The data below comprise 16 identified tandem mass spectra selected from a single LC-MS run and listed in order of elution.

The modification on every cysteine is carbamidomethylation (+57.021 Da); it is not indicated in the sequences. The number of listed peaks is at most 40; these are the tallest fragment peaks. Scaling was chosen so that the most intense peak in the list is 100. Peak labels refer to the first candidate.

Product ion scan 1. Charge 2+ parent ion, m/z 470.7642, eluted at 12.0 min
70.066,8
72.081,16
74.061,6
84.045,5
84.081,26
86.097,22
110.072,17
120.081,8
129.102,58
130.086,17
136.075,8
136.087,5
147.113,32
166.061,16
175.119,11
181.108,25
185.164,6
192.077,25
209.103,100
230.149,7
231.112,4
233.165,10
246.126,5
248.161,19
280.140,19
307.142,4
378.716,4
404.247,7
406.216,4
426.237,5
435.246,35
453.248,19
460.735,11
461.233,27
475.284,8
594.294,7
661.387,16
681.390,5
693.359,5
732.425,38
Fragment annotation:
147.113	y1+
248.161	y2+
404.247	y4+
475.284	y5+
661.387	y7+
732.425	y8+
435.246	y9++
209.103	b2+
280.140	b3+
594.294	b7+
693.359	b8+
129.102	y1-H2O+
130.086	y1-NH3+
230.149	y2-H2O+
426.237	y9-H2O++
181.108	a2+
72.081	immonium V
74.061	immonium T
84.081	immonium K-NH3
110.072	immonium H
Sequence: AHASVAGVTK [99%]
Order not fixed by the main ion series: S4-V5

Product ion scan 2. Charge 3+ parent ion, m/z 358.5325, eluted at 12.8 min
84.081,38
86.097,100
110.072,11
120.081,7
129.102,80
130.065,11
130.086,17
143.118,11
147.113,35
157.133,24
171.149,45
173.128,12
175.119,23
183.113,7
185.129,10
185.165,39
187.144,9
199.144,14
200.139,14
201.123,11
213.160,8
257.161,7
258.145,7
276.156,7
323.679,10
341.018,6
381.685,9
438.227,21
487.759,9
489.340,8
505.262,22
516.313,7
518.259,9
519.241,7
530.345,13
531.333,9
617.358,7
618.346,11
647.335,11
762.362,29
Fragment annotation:
147.113	y1+
276.156	y2+
519.241	y4+
647.335	y5+
762.362	y6+
381.685	y6++
438.227	y7++
487.759	y8++
199.144	b2+
129.102	y1-H2O+
130.086	y1-NH3+
258.145	y2-H2O+
171.149	a2+
185.165	int. VI-CO
213.160	int. VI
84.081	immonium K-NH3
86.097	immonium L/I
Sequence: VVIDKNEEK [99%]
Order not fixed by the main ion series: N6-E7

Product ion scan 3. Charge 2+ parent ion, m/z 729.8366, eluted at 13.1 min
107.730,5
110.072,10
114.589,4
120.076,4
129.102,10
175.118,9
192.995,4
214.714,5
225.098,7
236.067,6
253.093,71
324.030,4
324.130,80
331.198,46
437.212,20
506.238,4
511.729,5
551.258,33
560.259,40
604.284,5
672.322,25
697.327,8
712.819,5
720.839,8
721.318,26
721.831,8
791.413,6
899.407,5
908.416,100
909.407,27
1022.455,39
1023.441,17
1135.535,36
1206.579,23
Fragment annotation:
175.118	y1+
560.259	y4+
697.327	y5+
908.416	y7+
1022.455	y8+
511.729	y8++
1135.535	y9+
1206.579	y10+
672.322	y11++
253.093	b2+
324.130	b3+
437.212	b4+
551.258	b5+
899.407	b8+
225.098	a2+
720.839	precursor-H2O++
721.318	precursor-NH3++
110.072	immonium H
Sequence: DHALNPNHPCQR [99%]
Order not fixed by the main ion series: P6-N7, P9-Q11

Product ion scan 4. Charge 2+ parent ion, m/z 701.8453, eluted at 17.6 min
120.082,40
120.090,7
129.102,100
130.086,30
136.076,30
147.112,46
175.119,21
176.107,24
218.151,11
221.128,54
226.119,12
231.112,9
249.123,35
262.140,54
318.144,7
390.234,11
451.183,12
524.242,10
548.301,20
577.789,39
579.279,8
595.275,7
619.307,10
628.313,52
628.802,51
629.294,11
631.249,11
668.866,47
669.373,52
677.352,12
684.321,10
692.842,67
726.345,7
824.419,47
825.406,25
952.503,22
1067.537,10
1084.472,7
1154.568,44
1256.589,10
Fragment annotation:
147.112	y1+
262.140	y2+
390.234	y3+
548.301	y5+
677.352	y6+
824.419	y7+
952.503	y8+
1067.537	y9+
1154.568	y10+
577.789	y10++
628.313	y11++
249.123	b2+
451.183	b4+
579.279	b5+
726.345	b6+
1256.589	b11+
628.802	b11++
129.102	y1-H2O+
130.086	y1-NH3+
619.307	y11-H2O++
231.112	b2-H2O+
318.144	b3-H2O+
221.128	a2+
692.842	precursor-H2O++
120.082	immonium F
Sequence: FTSDKFESAKDK [99%]
Order not fixed by the main ion series: S8-A9

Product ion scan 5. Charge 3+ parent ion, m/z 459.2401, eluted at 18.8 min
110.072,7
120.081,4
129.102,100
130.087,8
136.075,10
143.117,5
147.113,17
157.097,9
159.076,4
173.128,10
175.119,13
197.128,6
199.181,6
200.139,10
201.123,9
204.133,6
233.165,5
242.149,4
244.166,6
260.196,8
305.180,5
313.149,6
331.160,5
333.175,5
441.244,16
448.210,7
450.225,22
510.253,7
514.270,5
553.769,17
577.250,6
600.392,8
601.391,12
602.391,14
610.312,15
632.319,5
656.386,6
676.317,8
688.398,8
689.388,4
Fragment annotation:
147.113	y1+
510.253	y9++
553.769	y10++
610.312	y11++
157.097	b2+
130.087	y1-NH3+
200.139	y2-H2O+
201.123	y2-NH3+
129.102	a2+
110.072	immonium H
Sequence: GVLSIEHNHGNAK [90%]
Order not fixed by the main ion series: G1-V2, I5-A12

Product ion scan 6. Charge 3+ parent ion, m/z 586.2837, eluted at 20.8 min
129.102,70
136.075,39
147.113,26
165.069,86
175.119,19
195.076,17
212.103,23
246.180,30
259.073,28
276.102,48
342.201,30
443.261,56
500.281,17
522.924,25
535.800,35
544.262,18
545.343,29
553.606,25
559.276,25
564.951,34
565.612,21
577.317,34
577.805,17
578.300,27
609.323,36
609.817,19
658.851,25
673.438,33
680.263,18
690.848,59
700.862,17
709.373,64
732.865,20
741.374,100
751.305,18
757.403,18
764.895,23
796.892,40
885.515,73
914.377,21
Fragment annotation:
147.113	y1+
545.343	y4+
673.438	y5+
885.515	y7+
443.261	y7++
500.281	y8++
535.800	y9++
609.323	y10++
690.848	y11++
741.374	y12++
276.102	b2+
129.102	y1-H2O+
577.317	y10-CH4SO++
658.851	y11-CH4SO++
709.373	y12-CH4SO++
732.865	y12-NH3++
796.892	y13-NH3++
212.103	b2-CH4SO+
259.073	b2-NH3+
564.951	precursor-CH4SO+++
136.075	immonium Y
Sequence: M(ox)QTYM(ox)ANPDKIERK [99%]
Order not fixed by the main ion series: M1-Q2, P8-D9, I11-R13

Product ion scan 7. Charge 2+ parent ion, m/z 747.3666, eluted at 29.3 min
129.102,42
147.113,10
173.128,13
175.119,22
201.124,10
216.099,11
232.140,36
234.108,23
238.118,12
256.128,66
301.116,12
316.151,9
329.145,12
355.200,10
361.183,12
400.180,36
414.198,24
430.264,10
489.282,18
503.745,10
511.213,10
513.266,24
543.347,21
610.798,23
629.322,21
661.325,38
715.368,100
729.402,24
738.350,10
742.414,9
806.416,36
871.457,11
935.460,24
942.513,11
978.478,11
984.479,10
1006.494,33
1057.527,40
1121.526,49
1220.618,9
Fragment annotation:
175.119	y1+
232.140	y2+
361.183	y3+
489.282	y4+
806.416	y7+
935.460	y8+
1006.494	y9+
503.745	y9++
1121.526	y10+
610.798	y11++
661.325	y12++
871.457	y8-CH4SO+
1057.527	y10-CH4SO+
629.322	y12-CH4SO++
256.128	b3-H2O+
355.200	b4-H2O+
715.368	precursor-CH4SO++
738.350	precursor-H2O++
173.128	int. TV-CO
201.124	int. TV
316.151	int. TVD
Sequence: ATTVDAEGM(ox)IKEGR [99%]
Order not fixed by the main ion series: A1-T2, G8-I10

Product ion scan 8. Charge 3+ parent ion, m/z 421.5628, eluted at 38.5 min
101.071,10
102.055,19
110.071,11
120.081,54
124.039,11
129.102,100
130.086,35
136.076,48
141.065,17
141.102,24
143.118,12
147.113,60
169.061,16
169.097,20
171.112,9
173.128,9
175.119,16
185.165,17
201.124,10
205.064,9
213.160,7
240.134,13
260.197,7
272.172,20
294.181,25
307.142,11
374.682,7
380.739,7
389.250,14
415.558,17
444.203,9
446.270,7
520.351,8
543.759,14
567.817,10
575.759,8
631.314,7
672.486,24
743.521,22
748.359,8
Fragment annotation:
147.113	y1+
294.181	y2+
520.351	y4+
389.250	y6++
446.270	y7++
567.817	y10++
129.102	y1-H2O+
130.086	y1-NH3+
380.739	y6-NH3++
169.061	b2-NH3+
101.071	a1+
415.558	precursor-H2O+++
102.055	immonium E
120.081	immonium F
Sequence: QGGENEKLIFK [99%]
Order not fixed by the main ion series: G2-E4, E6-K7

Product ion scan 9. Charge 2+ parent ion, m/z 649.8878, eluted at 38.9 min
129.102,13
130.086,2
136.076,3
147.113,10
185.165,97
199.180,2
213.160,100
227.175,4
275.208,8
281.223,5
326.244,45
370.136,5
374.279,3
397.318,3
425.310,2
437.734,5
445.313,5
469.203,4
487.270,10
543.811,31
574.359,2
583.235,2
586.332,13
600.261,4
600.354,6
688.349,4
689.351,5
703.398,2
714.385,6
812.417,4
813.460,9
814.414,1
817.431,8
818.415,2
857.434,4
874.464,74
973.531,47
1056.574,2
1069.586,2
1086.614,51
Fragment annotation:
147.113	y1+
275.208	y2+
374.279	y3+
445.313	y4+
574.359	y5+
703.398	y6+
874.464	y8+
437.734	y8++
973.531	y9+
487.270	y9++
1086.614	y10+
543.811	y10++
600.354	y11++
213.160	b2+
326.244	b3+
425.310	b4+
129.102	y1-H2O+
130.086	y1-NH3+
857.434	y8-NH3+
1069.586	y10-NH3+
185.165	a2+
397.318	a4+
199.180	int. IL-CO
227.175	int. IL
Sequence: VILVGNEEAVKK [99%]
Order not fixed by the main ion series: G5-N6

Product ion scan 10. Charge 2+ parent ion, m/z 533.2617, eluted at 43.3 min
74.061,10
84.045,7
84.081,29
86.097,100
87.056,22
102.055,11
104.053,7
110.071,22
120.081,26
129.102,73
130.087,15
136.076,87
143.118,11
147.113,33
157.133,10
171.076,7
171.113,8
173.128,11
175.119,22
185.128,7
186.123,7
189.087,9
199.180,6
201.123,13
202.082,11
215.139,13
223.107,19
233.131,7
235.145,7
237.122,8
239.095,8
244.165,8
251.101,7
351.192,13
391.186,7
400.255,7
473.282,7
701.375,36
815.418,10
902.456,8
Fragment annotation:
175.119	y1+
473.282	y4+
701.375	y6+
351.192	y6++
815.418	y7+
902.456	y8+
251.101	b2+
223.107	a2+
84.045	immonium Q-NH3
87.056	immonium N
104.053	immonium M
136.076	immonium Y
Sequence: YSNPMQVAR [99%]
Order not fixed by the main ion series: P4-M5, Q6-A8

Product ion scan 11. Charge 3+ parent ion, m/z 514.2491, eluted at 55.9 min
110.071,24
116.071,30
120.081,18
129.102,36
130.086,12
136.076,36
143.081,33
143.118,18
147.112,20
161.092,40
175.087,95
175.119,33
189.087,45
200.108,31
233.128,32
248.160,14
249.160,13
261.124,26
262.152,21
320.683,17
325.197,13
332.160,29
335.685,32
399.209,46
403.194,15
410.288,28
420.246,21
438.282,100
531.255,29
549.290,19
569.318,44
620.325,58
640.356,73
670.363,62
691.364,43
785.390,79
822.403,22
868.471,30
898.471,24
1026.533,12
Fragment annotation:
147.112	y1+
248.160	y2+
420.246	y4+
549.290	y5+
620.325	y6+
691.364	y7+
822.403	y8+
189.087	b2+
129.102	y1-H2O+
130.086	y1-NH3+
116.071	y2-NH3++
403.194	y8-NH3++
161.092	a2+
332.160	int. PYA
531.255	int. PYAAQ
136.076	immonium Y
Sequence: STPYAAQMAAETATK [99%]
Order not fixed by the main ion series: S1-T2, P3-Q7, T12-A13

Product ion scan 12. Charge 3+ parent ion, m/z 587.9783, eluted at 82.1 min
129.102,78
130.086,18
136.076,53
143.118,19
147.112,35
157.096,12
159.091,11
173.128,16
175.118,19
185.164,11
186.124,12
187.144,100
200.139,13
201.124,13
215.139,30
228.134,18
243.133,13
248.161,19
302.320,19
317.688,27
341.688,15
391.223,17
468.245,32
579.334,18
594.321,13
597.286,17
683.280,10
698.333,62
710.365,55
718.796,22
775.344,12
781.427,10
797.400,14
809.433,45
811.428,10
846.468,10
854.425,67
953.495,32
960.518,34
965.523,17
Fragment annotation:
147.112	y1+
248.161	y2+
468.245	y4+
597.286	y5+
698.333	y6+
797.400	y7+
854.425	y8+
953.495	y9+
215.139	b2+
710.365	b6+
809.433	b7+
965.523	b9+
129.102	y1-H2O+
130.086	y1-NH3+
187.144	a2+
157.096	int. VG
173.128	int. VT-CO
201.124	int. VT
136.076	immonium Y
Sequence: TLIHNMVVGVTEGYTK [99%]
Order not fixed by the main ion series: T1-L2, I3-M6, G13-Y14

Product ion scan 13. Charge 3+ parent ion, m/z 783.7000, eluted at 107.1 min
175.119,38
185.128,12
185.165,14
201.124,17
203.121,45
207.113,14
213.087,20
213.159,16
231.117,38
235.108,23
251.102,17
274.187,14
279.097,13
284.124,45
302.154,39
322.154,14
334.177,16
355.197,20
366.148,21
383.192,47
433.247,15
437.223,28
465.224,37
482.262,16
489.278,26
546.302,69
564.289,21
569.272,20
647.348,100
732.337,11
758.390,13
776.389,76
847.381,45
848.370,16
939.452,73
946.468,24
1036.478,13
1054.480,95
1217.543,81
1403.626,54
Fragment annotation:
175.119	y1+
274.187	y2+
489.278	y4+
546.302	y5+
647.348	y6+
776.389	y7+
939.452	y8+
1054.480	y9+
1217.543	y10+
1403.626	y11+
231.117	b2+
302.154	b3+
564.289	b5+
946.468	b9+
1036.478	y9-H2O+
203.121	a2+
207.113	int. AY-CO
213.087	int. PD
235.108	int. AY
251.102	int. YD-CO
279.097	int. YD
284.124	int. PDA
334.177	int. AYV
366.148	int. MAY
383.192	int. VPDA
569.272	int. PDAVW
732.337	int. PDAVWY
Sequence: VMAYVPDAVWYDYETGSQVR [99%]
Order not fixed by the main ion series: V1-M2, Y4-V5, P6-V9, S17-Q18

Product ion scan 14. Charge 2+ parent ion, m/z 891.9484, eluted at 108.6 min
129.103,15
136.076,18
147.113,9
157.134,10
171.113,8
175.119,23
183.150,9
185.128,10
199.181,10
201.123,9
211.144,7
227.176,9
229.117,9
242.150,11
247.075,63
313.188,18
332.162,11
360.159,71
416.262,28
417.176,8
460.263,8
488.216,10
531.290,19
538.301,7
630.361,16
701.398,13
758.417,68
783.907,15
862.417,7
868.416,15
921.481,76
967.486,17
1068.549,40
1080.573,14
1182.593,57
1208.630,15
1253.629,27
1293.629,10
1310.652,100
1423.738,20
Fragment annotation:
175.119	y1+
416.262	y3+
531.290	y4+
630.361	y5+
701.398	y6+
758.417	y7+
921.481	y8+
1068.549	y9+
1182.593	y10+
1253.629	y11+
1310.652	y12+
1423.738	y13+
247.075	b2+
360.159	b3+
862.417	b8+
1293.629	y12-NH3+
332.162	a3+
171.113	int. LG
199.181	int. IL-CO
201.123	int. DI-CO
227.176	int. IL
229.117	int. DI
242.150	int. QI
136.076	immonium Y
Sequence: MDILGANFYGAVDQIR [99%]
Order not fixed by the main ion series: M1-D2, Q14-I15

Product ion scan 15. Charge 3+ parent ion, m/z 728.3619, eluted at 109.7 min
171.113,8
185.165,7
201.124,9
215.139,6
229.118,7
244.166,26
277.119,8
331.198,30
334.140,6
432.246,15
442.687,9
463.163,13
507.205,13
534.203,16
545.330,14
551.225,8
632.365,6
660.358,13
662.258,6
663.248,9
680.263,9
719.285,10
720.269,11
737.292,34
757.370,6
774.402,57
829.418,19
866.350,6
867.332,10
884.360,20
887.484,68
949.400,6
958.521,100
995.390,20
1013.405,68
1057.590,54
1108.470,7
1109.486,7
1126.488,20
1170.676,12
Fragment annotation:
244.166	y2+
331.198	y3+
432.246	y4+
545.330	y5+
660.358	y6+
774.402	y7+
887.484	y8+
958.521	y9+
1057.590	y10+
1170.676	y11+
551.225	b5+
737.292	b7+
884.360	b8+
1013.405	b9+
1126.488	b10+
757.370	y7-NH3+
463.163	b4-NH3+
534.203	b5-NH3+
662.258	b6-H2O+
663.248	b6-NH3+
719.285	b7-H2O+
720.269	b7-NH3+
866.350	b8-H2O+
867.332	b8-NH3+
949.400	b9-CH4SO+
995.390	b9-H2O+
1108.470	b10-H2O+
171.113	int. VA
201.124	int. DL-CO
215.139	int. LT
229.118	int. DL
277.119	int. FE
334.140	int. EGF
Sequence: QM(ox)FGAEGFEIVAINDLTSPK [99%]
Order not fixed by the main ion series: Q1-A5, E6-G7, P19-K20

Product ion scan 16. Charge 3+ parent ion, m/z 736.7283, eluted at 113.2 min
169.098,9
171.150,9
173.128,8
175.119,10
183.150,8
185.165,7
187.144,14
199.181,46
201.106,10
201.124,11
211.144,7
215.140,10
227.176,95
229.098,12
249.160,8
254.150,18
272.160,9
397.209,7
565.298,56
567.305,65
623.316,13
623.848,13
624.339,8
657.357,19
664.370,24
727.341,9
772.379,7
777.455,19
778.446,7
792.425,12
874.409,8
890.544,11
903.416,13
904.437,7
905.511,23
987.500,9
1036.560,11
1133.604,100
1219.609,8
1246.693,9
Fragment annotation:
397.209	y3+
565.298	y5+
664.370	y6+
777.455	y7+
890.544	y8+
272.160	b3+
254.150	b3-H2O+
Sequence: GTIIGEGITFDDVLLVPAYSK [90%]
Order not fixed by the main ion series: G1-I3, I4-V13, P17-A18, Y19-K21

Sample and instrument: For digestion, trypsin was used.